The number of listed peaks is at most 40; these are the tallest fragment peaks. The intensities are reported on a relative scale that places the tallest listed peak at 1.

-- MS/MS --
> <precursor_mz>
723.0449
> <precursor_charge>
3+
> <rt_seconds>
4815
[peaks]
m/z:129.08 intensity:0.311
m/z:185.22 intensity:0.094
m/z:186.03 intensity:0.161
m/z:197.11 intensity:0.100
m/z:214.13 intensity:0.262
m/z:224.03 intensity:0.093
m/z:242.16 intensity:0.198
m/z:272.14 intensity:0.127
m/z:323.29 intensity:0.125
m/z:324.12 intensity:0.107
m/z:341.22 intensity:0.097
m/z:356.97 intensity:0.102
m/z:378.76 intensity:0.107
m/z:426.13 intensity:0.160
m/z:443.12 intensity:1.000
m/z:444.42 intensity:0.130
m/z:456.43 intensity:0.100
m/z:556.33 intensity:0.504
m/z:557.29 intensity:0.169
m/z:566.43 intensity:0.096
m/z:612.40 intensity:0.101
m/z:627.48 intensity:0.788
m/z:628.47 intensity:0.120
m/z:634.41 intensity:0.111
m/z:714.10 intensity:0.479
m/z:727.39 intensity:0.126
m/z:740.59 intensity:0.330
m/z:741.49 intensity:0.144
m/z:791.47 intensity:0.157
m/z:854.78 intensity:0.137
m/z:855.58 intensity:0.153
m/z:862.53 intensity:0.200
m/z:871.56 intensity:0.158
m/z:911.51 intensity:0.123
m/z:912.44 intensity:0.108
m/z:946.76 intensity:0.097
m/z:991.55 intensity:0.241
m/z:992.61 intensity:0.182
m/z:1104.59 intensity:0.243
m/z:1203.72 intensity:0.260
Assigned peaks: {"y4": 443.12, "y6 +AL": 627.48, "y7 +L": 740.59, "y8 +M": 871.56, "y19^2+": 991.55, "b2 +GK": 186.03, "b14^2+": 714.10, "b18^2+": 911.51, "y2-NH3": 272.14, "y5 or b6": 556.33, "y7 iso1": 741.49}
Best candidate: GKPASDQLDLAAEMLALPGNR (0.90)
Chemical formula: C92H155N27O31S | Calculated mass: 2166.1103 Da | Precursor error: +1.2 ppm | Share of listed intensity explained: 49% | Bond coverage: 6 of 20 | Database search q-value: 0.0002 | Measured neutral mass: 2166.113 Da

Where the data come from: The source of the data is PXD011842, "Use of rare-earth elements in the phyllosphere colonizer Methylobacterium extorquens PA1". The sample is from Methylorubrum extorquens PA1. Recorded for this sample: strain: PA1; material: bacterial cells. The digest was prepared with trypsin. Note that the data were acquired on Orbitrap Fusion with HCD fragmentation. Fragment tolerance: 0.5 m/z.